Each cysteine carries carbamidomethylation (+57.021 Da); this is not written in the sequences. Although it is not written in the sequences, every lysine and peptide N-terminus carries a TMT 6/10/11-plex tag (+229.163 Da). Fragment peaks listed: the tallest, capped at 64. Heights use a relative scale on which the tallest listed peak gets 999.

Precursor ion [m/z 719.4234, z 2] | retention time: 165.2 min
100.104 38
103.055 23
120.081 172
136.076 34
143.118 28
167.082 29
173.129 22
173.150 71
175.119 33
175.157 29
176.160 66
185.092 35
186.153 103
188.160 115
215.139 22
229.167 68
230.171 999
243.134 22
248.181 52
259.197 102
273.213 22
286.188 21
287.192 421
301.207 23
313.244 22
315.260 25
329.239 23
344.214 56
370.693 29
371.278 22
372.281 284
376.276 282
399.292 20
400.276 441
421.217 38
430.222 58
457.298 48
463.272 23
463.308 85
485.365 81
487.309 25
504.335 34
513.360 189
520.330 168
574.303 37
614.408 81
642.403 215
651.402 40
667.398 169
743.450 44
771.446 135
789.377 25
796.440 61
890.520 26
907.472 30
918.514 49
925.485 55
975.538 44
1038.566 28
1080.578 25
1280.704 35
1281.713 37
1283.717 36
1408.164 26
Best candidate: GLLEEFGSK, probability 0.99
Calculated monoisotopic mass: 1436.8281 Da
Error: +2.9 ppm
Share of listed intensity explained: 74%
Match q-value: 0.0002
Fragment annotation: 230.171 is tag ion, 400.276 is b2, 287.192 is b1, 372.281 is a2, 376.276 is y1, 642.403 is b4, 513.360 is b3, 120.081 is imm(F), 667.398 is y4, 520.330 is y3, 771.446 is b5, 259.197 is a1, 463.308 is y2, 614.408 is a4, 485.365 is a3, 796.440 is y5, 925.485 is y6, 918.514 is b6, 975.538 is b7, 743.450 is a5, 907.472 is y6-H2O, 1038.566 is y7, 890.520 is a6, 215.139 is int. LE-CO, 243.134 is int. LE

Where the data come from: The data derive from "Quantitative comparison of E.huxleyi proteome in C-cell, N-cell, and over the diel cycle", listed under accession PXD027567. The sample originates from Emiliania huxleyi. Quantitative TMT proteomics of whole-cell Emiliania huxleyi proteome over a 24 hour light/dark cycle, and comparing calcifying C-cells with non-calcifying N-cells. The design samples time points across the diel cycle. enzyme=trypsin. Acquisition details: instrument Q Exactive HF, fragmentation HCD.